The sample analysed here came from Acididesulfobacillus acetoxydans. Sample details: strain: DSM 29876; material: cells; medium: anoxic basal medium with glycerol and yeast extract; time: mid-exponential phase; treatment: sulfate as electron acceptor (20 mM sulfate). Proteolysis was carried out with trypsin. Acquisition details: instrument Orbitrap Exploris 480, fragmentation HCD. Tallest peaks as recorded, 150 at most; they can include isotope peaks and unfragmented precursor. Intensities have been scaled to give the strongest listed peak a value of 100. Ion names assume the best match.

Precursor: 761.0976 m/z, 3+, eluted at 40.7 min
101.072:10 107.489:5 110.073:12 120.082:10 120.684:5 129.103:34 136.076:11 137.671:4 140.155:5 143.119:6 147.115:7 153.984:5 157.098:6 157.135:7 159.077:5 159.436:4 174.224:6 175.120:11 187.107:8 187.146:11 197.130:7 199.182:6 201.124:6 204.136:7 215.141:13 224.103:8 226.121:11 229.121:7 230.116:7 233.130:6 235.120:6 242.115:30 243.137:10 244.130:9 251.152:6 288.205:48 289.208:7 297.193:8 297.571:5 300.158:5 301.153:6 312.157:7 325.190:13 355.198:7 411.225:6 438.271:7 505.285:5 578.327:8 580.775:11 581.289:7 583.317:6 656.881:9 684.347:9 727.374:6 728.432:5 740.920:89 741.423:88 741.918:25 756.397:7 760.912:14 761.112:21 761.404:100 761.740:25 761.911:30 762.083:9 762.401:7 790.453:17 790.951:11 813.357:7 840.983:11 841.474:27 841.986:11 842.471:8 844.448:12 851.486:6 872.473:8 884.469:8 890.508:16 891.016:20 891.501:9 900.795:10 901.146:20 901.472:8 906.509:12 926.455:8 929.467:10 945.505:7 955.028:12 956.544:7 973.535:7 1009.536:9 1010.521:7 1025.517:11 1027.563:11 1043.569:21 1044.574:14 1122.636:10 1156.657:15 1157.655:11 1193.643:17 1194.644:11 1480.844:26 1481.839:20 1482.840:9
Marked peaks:
| m/z | ion |
|---|---|
| 175.12 | y1 |
| 288.21 | y2 |
| 906.51 | y7 |
| 1043.57 | y8 |
| 1156.66 | y9 |
| 656.88 | y11 2+ |
| 1480.84 | y13 |
| 740.92 | y13 2+ |
| 790.45 | y14 2+ |
| 840.98 | y15 2+ |
| 890.51 | y16 2+ |
| 955.03 | y17 2+ |
| 159.08 | b2 |
| 243.14 | y4-NH3 2+ |
| 242.12 | b3-H2O |
| 355.20 | b4-H2O |
| 583.32 | b6-H2O |
| 684.35 | b7-H2O |
| 226.12 | internal PAG |
| 325.19 | internal VPAG |
| 438.27 | internal PAGVL |
| 101.07 | imm(Q) |
| 110.07 | imm(H) |
| 136.08 | imm(Y) |
| 289.21 | y2 iso1 |
| 741.42 | y13 2+ iso1 |
| 790.95 | y14 2+ iso1 |
| 891.02 | y16 2+ iso1 |
| 1044.57 | y8 iso1 |
| 1157.66 | y9 iso1 |
| 1481.84 | y13 iso1 |
| 1482.84 | y13 iso2 |
Candidates, best first: {"GTTLEVTVPAGVLHYQIVDIR": 0.99}
Modified residues: none
Elemental formula: C103H169N27O31
Monoisotopic mass: 2280.2478 Da
Protein: Transcription elongation factor GreA (greA, A0A8S0XAJ1)
Location: 136-156
Measured neutral mass: 2280.271 Da